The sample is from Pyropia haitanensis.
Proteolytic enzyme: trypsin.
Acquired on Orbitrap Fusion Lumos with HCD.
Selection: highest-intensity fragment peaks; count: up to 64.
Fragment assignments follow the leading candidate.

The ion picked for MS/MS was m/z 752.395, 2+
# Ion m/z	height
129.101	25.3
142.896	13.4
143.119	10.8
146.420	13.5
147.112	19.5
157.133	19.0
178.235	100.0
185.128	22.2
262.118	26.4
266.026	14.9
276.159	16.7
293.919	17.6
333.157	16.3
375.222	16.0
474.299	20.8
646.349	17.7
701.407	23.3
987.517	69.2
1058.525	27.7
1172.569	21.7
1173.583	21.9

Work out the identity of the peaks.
{"y1": 147.112, "y2": 276.159, "y3": 375.222, "y4": 474.299, "y7": 701.407, "y10": 987.517, "y12": 1172.569, "b2": 185.128, "y1-H2O": 129.101, "a2": 157.133, "internal FN": 262.118, "internal AFN": 333.157}

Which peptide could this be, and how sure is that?
IAFNAGDNGAVVVEK (near certain, 99%)